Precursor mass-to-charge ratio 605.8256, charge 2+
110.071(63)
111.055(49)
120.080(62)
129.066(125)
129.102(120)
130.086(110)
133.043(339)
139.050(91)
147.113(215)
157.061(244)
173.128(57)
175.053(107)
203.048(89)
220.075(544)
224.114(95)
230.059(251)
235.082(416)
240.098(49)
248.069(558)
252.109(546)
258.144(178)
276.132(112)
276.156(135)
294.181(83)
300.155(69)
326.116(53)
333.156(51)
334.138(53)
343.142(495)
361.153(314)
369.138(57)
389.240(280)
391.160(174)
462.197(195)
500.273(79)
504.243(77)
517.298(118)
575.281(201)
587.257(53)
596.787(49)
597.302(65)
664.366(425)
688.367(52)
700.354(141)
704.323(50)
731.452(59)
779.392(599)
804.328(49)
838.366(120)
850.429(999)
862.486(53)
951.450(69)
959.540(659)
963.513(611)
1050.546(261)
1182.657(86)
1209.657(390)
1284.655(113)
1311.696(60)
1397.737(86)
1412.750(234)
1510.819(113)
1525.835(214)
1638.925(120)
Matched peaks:
H immonium 110.071
y1-H2O 129.102
y1-NH3 130.086
y1 147.113
a2 224.114
b2-NH3 235.082
b2 252.109
PMLMNL internal 700.354
y6 731.452
b7 838.366
y7 862.486
b8 951.450
y8 959.540
Plausible peptides:
- NHPMLMNLLK | 99%
Modifications: none
Error: +0.4 ppm
Share of listed intensity explained: 21%
Bonds covered: 6 of 9
Neutral mass: 1209.637 Da
Likely also present: EQEVPPVIITETPLREPADRK (4+, m/z 605.08): b7 779.392, y10 1182.657, y11 1311.696, y12 1412.750, y13 1525.835, y14 1638.925

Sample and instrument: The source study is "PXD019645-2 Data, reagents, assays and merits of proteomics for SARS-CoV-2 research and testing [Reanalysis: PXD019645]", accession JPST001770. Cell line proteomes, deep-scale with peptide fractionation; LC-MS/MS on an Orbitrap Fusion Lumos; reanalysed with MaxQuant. Digestion protease: trypsin. Data acquired on Orbitrap Fusion Lumos.